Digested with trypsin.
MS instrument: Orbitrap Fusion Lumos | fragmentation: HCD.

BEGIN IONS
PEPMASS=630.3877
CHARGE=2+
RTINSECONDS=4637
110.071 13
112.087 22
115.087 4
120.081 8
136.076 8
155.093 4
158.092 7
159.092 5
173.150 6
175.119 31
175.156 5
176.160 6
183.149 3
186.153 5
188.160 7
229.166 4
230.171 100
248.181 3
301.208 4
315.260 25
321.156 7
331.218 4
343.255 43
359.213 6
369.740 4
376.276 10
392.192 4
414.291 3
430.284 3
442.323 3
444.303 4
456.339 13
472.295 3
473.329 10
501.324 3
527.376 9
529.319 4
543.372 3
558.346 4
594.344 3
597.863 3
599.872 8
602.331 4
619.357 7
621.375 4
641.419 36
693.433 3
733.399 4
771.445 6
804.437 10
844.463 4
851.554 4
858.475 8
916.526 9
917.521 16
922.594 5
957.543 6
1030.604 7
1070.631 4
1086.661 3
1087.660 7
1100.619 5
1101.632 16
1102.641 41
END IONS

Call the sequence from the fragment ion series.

Precursor (2+) at m/z 630.3877: neutral mass 1258.761 Da.

The y series goes from the C-terminus, and its starting value is water plus a proton (19.018):
y1 175.119: +156.101 = R
y? 619.357: +444.238 = residues not identified by this step
y? 733.399: +114.042 = N
y? 804.437: +71.038 = A
y? 917.521: +113.084 = L/I
Taking the last y ion from MH+ leaves 342.25 = L/I with the terminal +229.16

From the N-terminus, the b series, with one proton (1.007) as its origin:
b1 343.255: +342.248 = L/I with the terminal +229.16
b2 456.339: +113.084 = L/I
b3 527.376: +71.037 = A
b4 641.419: +114.043 = N
b6 851.554: +210.135 = a mass that would fit L/I + P
b7 922.594: +71.040 = A
Beyond the last b ion, up to the whole peptide (MH+, less water): 319.16 = a mass that would fit R + Y

b 922.594 plus y 175.119 differs from the neutral mass plus two protons by 163.06 = Y

These steps get as far as [TMT6plex]-LLAN[210.135]AYR, leaving the gaps open. I and L are not distinguished.

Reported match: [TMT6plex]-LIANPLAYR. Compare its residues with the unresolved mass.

The gap of 210.135 is PL, calculated 210.137.
The peptide's calculated mass is 1258.760 Da.

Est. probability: 99%
Peak assignments: y1 at 175.119, y5 at 619.357, y6 at 733.399, y7 at 804.437, y8 at 917.521, b1 at 343.255, b2 at 456.339, b3 at 527.376, b4 at 641.419, b6 at 851.554, b7 at 922.594, y1-NH3 at 158.092, y2-NH3 at 321.156, y3-NH3 at 392.192, y5-NH3 at 602.331, a1 at 315.260, immonium R-NH3 at 112.087, immonium Y at 136.076, whole tag at 230.171